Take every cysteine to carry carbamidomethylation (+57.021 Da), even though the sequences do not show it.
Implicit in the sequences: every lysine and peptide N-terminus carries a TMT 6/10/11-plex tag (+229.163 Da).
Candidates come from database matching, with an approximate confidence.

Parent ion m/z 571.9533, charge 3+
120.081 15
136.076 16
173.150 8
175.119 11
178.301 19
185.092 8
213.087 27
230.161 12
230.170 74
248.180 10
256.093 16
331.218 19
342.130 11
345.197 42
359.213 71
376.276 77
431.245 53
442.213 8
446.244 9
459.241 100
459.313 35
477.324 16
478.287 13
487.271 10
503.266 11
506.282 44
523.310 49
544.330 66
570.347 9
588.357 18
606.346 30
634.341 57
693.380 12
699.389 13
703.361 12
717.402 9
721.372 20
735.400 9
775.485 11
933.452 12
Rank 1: EFQSPDEEM[+15.9949]K (almost certain)
Chemical formula: C68[13C]8H118N14[15N]2O26S | Monoisotopic mass: 1712.8333 Da | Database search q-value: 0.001 | Protein: Splicing factor 3B subunit 1 (Sf3b1, Q99NB9) | Observed mass: 1712.838 Da
Marked peaks:
120.081 15 immonium F
136.076 16 unknown
173.150 8 unknown
175.119 11 unknown
178.301 19 unknown
185.092 8 unknown
213.087 27 unknown
230.161 12 unknown
230.170 74 intact tag
248.180 10 unknown
256.093 16 unknown
331.218 19 a1
342.130 11 internal PDE
345.197 42 unknown
359.213 71 b1
376.276 77 y1
431.245 53 unknown
442.213 8 unknown
446.244 9 unknown
459.241 100 unknown
459.313 35 y2-CH4SO
477.324 16 unknown
478.287 13 a2
487.271 10 unknown
503.266 11 unknown
506.282 44 b2
523.310 49 y2
544.330 66 unknown
570.347 9 unknown
588.357 18 y3-CH4SO
606.346 30 a3
634.341 57 b3
693.380 12 a4
699.389 13 unknown
703.361 12 b4-H2O
717.402 9 y4-CH4SO
721.372 20 b4
735.400 9 unknown
775.485 11 unknown
933.452 12 b6

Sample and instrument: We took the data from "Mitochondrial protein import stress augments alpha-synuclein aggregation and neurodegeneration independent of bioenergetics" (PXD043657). The sample originates from Mus musculus. The sample: material: spinal cord, Triton X-100 insoluble fraction; extract: 0.5% Triton X-100 insoluble fraction. Proteins were subjected to digestion with trypsin. Instrument | Orbitrap Fusion Lumos.